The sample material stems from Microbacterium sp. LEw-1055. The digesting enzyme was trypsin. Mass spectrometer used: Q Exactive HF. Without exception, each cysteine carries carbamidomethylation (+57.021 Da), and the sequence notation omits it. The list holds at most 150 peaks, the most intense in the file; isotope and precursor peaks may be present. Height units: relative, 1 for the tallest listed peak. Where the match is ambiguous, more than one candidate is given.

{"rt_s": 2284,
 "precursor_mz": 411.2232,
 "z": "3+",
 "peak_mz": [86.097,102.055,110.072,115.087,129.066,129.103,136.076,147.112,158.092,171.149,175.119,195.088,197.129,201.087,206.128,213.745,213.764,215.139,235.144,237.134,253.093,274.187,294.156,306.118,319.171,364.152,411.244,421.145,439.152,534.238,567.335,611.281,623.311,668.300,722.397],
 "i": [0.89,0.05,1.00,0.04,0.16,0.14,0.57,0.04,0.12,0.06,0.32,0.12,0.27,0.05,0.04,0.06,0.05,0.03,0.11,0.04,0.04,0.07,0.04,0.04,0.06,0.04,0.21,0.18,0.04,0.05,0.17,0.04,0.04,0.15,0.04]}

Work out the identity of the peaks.
175.119: y1 +R
274.187: y2 +V
206.128: y3++ +H
567.335: y5 +GV
439.152: b4
158.092: y1-NH3
306.118: b3-H2O
421.145: b4-H2O
534.238: b5-H2O
102.055: a1
195.088: int. GH
237.134: int. VH
253.093: int. HD
294.156: int. GVH
86.097: imm(L/I)
110.072: imm(H)

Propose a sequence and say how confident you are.
#1 EGHDLIGVHVR: 99%

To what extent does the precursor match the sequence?
m/z (calc) = 411.2229; error = +0.7 ppm.